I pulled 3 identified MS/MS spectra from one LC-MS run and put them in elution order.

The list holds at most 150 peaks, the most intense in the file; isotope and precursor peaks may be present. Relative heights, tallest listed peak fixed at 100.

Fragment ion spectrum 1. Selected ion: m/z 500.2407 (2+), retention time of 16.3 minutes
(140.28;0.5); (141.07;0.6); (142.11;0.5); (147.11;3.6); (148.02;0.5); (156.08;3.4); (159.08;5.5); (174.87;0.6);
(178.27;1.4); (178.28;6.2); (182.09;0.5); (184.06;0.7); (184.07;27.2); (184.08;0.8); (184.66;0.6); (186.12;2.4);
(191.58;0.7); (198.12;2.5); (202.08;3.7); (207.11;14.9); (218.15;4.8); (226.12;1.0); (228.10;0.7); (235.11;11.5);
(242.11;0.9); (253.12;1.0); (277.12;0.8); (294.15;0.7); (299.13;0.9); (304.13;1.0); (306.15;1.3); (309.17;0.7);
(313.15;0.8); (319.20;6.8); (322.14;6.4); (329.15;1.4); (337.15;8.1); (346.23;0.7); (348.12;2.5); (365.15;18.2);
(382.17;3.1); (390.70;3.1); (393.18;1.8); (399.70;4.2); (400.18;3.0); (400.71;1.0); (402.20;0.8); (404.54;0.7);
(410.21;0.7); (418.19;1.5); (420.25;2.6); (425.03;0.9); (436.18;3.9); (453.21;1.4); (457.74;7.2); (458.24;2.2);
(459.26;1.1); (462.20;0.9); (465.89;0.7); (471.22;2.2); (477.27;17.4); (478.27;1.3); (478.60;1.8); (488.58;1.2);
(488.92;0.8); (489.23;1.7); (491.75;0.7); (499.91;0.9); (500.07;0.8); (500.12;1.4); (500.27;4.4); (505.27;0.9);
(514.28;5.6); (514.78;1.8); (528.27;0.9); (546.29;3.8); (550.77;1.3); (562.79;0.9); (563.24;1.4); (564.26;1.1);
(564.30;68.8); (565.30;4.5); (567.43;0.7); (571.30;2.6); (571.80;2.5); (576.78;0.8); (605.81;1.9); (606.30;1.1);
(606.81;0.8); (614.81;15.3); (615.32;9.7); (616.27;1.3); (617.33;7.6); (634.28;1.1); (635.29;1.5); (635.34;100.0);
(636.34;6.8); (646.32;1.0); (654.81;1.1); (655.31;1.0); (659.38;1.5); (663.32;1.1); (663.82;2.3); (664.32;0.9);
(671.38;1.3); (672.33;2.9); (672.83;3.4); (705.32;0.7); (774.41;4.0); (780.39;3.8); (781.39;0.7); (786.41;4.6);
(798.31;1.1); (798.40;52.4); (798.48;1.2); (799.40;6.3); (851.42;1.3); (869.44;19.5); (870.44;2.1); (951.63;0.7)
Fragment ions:
ion	m/z
y_1	147.11
y_2	218.15
y_3	319.20
y_4	420.25
y_5	477.27
y_6	564.30
y_7	635.34
y_8	798.40
y_8++	399.70
y_9	869.44
b_2	202.08
b_3	365.15
b_4	436.18
y_5-H2O	459.26
y_6-H2O	546.29
y_7-H2O	617.33
y_7-H2O++	309.17
y_8-H2O	780.39
y_8-H2O++	390.70
y_9-H2O	851.42
b_2-H2O	184.07
a_3	337.15
AS-H2O internal	141.07
AS internal	159.08
AY-CO internal	207.11
AY internal	235.11
YAS-H2O internal	304.13
AYA internal	306.15
YAS internal	322.14
AYAS internal	393.18
y_5 iso1	478.27
y_6 iso1	565.30
y_7 iso1	636.34
y_8-H2O iso1	781.39
y_8 iso1	799.40
y_9 iso1	870.44
Candidate: (+43.01)-SAYASGTTAK (0.90)
Error: -0.0 ppm | Matched intensity: 73% | Bonds covered: 9 of 9 | Order taken from the database: none

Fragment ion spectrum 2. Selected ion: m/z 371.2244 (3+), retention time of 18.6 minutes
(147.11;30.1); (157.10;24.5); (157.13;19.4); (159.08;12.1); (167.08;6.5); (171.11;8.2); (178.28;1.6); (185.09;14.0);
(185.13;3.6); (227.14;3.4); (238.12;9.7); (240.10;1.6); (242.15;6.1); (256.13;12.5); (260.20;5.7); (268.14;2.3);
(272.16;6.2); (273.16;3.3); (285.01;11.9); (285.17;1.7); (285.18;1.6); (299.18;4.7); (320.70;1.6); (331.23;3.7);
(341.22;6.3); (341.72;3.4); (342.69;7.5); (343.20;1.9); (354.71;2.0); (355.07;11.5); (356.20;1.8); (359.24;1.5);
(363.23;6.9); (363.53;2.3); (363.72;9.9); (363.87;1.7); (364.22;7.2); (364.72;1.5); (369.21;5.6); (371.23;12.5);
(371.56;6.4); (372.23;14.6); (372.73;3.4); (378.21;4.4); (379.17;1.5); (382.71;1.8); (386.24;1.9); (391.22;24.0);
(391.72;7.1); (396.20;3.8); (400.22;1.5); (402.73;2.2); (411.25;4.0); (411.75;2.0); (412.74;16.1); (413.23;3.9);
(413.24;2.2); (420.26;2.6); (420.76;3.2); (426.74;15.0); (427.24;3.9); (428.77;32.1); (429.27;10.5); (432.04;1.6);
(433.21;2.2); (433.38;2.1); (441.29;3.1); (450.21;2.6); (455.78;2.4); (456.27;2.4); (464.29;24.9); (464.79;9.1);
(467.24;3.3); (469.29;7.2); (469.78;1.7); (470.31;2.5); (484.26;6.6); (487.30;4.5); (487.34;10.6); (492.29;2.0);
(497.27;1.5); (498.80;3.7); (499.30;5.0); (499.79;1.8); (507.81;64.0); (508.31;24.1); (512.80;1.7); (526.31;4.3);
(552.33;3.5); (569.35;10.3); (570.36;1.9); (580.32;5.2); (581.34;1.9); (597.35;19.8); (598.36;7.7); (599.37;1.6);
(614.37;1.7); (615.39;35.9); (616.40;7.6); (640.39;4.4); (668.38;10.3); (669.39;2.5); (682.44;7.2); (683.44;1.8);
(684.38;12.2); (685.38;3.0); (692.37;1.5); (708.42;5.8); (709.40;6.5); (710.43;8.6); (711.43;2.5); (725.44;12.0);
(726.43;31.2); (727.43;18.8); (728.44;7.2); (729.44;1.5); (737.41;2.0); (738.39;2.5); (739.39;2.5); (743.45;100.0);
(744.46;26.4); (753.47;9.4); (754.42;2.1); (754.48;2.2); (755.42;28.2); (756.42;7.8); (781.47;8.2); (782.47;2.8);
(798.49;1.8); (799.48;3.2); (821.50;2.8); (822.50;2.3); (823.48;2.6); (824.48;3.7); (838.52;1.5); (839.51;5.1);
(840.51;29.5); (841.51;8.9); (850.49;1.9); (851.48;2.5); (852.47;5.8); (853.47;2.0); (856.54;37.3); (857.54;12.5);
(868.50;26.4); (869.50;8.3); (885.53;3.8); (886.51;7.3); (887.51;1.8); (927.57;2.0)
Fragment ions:
ion	m/z
y_1	147.11
y_2	260.20
y_3	331.23
y_4	487.34
y_5	615.39
y_6	743.45
y_7	856.54
y_7++	428.77
y_8	927.57
y_8++	464.29
y_9++	507.81
b_2	185.09
b_3	256.13
b_4	369.21
b_5	497.27
b_7++	391.22
b_8	852.47
b_8++	426.74
y_4-NH3	470.31
y_5-NH3	598.36
y_6-NH3	726.43
y_6-NH3++	363.72
y_7-NH3	839.51
y_7-NH3++	420.26
y_8-NH3++	455.78
y_9-H2O++	498.80
y_9-NH3++	499.30
b_2-H2O	167.08
b_3-H2O	238.12
b_7-NH3++	382.71
a_2	157.10
a_4	341.22
a_8	824.48
p+++	371.23
AI-CO internal	157.13
SA internal	159.08
AI internal	185.13
IQ internal	242.15
SAI internal	272.16
QR internal	285.17
QRA internal	356.20
SAIQ internal	400.22
QQR internal	413.23
QQRA internal	484.26
IQQR internal	526.31
y_6-NH3++ iso1	364.22
y_6-NH3++ iso2	364.72
p+++ iso1	371.56
b_7++ iso1	391.72
b_8++ iso1	427.24
y_7++ iso1	429.27
y_8++ iso1	464.79
y_9-NH3++ iso1	499.79
y_9++ iso1	508.31
y_5-NH3 iso1	599.37
y_5 iso1	616.40
y_6-NH3 iso1	727.43
y_6 iso1	744.46
b_8 iso1	853.47
y_7 iso1	857.54
Candidate: PSAIQQRAIK (0.99)
Error: +0.4 ppm | Matched intensity: 62% | Bonds covered: 9 of 9 | Order taken from the database: none

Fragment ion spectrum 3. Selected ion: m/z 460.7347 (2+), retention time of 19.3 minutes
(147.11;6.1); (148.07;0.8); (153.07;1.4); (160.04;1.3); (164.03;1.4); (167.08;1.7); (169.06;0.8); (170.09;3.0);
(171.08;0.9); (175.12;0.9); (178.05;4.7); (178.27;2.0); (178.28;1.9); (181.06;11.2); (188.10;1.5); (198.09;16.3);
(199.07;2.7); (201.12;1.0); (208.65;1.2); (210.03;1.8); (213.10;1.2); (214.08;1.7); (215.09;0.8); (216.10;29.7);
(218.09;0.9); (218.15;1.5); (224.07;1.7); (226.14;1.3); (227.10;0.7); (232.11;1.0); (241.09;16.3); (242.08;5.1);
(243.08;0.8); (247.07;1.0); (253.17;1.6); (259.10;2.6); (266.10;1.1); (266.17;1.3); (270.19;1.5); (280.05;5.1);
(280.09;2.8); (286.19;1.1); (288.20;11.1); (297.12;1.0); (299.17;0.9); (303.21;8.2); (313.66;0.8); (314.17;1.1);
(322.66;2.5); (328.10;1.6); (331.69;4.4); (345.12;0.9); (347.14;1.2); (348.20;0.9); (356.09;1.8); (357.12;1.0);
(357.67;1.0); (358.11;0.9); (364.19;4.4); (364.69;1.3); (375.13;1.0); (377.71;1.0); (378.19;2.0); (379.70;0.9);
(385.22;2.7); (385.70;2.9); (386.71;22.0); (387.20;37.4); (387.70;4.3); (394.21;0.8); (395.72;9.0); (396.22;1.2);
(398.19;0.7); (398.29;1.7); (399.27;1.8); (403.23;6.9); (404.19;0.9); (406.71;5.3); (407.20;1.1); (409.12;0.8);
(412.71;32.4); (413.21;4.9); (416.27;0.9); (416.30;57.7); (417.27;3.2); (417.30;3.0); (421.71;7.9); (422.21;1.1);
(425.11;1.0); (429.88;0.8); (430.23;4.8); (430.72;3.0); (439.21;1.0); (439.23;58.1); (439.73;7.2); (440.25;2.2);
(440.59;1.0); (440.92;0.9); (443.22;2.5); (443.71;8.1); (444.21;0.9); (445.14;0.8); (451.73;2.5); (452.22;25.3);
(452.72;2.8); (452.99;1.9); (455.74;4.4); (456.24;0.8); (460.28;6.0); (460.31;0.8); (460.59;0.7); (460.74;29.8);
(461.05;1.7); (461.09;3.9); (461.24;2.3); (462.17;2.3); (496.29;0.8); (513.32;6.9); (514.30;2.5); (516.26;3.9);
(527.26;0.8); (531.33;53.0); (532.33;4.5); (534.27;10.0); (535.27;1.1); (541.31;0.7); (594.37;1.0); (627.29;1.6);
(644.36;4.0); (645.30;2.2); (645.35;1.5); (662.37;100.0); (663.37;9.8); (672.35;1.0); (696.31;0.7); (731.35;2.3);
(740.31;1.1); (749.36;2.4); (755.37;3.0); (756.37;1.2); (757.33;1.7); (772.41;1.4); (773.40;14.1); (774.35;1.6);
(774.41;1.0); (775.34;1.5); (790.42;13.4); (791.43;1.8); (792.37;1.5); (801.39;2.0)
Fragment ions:
ion	m/z
y_1	147.11
y_2	303.21
y_3	416.30
y_4	531.33
y_4++	266.17
y_5	662.37
y_5++	331.69
y_6	790.42
y_6++	395.72
b_2	259.10
b_6	774.35
y_2-NH3	286.19
y_3-H2O	398.29
y_3-NH3	399.27
y_4-H2O	513.32
y_4-NH3	514.30
y_5-H2O	644.36
y_5-NH3	645.35
y_6-H2O	772.41
y_6-NH3	773.40
y_6-H2O++	386.71
y_6-NH3++	387.20
b_2-H2O	241.09
b_2-NH3	242.08
b_6-NH3	757.33
p-H2O++	451.73
p-NH3++	452.22
p++	460.74
MD internal	247.07
LR internal	270.19
QMD internal	375.13
DLR internal	385.22
MDLR internal	516.26
b_2-NH3 iso1	243.08
y_6-NH3++ iso1	387.70
y_6++ iso1	396.22
y_3 iso1	417.30
p-NH3++ iso1	452.72
p++ iso1	461.24
y_4 iso1	532.33
y_5 iso1	663.37
y_6 iso1	791.43
Candidate: (+43.01)-SQMDLRK (0.90)
Error: +0.3 ppm | Matched intensity: 56% | Bonds covered: 6 of 6 | Order taken from the database: none

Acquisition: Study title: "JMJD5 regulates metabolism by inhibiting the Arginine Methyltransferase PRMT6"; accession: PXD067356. Organisms in this study: Homo sapiens and Mus musculus. Digestion enzyme: trypsin. Fragmentation: HCD; instrument: Orbitrap Fusion Lumos.